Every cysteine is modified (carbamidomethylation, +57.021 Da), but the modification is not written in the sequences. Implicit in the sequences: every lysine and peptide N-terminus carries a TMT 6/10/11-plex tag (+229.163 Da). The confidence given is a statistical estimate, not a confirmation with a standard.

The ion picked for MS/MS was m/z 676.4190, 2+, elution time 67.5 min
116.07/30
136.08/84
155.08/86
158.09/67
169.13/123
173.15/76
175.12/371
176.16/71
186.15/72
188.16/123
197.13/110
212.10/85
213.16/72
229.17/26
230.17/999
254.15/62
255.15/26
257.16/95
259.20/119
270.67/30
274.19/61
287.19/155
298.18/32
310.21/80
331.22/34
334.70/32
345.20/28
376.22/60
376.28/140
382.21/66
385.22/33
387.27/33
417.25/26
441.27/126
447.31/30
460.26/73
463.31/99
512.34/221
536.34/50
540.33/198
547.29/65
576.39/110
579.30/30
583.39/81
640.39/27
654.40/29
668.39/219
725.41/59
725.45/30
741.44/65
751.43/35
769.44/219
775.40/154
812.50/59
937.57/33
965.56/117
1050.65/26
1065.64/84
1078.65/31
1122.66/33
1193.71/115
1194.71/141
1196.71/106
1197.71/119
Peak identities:
y1	175.12
y2	274.19
y3	387.27
y5	583.39
y7	812.50
y10	1065.64
b1	287.19
b3	441.27
b4	540.33
b5	668.39
b6	769.44
b8	965.56
b9	1078.65
y1-NH3	158.09
y2-NH3	257.16
b6-H2O	751.43
a1	259.20
a4	512.34
a5	640.39
a6	741.44
a8	937.57
a9	1050.65
int. PGV	254.15
int. TPV	298.18
int. PVI	310.21
int. PGVQ	382.21
whole tag	230.17
Candidate sequences:
1. GPGVQTPVIVR (99%)
PTMs: only the fixed ones
Intensity explained: 58%
Cleavages seen: 8 of 10
Neutral mass: 1350.823 Da
Order not fixed by the main ion series: P2-G3, P7-V8

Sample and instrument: Protein digestion was performed with trypsin. The fragmentation method was HCD, and the measurements were made on Q Exactive.